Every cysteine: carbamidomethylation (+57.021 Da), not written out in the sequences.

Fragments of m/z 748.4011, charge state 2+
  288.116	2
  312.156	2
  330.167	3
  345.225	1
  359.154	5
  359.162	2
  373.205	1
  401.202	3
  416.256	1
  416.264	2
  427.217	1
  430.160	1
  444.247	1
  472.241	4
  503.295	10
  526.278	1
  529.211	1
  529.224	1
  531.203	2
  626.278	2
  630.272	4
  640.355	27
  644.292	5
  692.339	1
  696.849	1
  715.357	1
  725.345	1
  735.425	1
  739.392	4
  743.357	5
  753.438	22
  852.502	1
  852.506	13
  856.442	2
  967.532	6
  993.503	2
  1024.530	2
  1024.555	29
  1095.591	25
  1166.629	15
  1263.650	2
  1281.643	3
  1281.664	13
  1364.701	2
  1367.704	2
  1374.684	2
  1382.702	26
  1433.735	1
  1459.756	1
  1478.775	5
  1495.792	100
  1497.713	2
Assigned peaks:
345.225,y3 +VAR
416.264,y4 +A
503.295,y5 +S
640.355,y6 +H
753.438,y7 +I
852.506,y8 +V
967.532,y9 +N(deam)
1024.555,y10 +G
1095.591,y11 +A
1166.629,y12 +A
1281.664,y13 +D
1382.702,y14 +T
330.167,b3 +ITD
401.202,b4 +A
472.241,b5 +A
644.292,b7 +GN(deam)
743.357,b8 +V
856.442,b9 +I
993.503,b10 +H
735.425,y7-H2O
1263.650,y13-H2O
1364.701,y14-H2O
312.156,b3-H2O
626.278,b7-H2O
725.345,b8-H2O
444.247,a5
739.392,precursor-H2O²⁺
1495.792,precursor
359.154,int(TDAA)
Match: ITDAAGN(deam)VIHSAVAR
Estimated probability: 99%
Other possibilities: -
Modified residues: deamidation on N7; Chemical formula: C63H106N20O22; Mass error: +5.7 ppm; Backbone bonds with an ion: 12 of 14; Neutral mass: 1494.788 Da

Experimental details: The sample derives from Chryseobacterium nematophagum. Conditions of this sample: material: culture supernatant (secreted proteins); genotype: wild type; time: overnight culture; extract: TCA precipitation. Proteins were digested with trypsin. Measurements were performed with timsTOF HT as the instrument.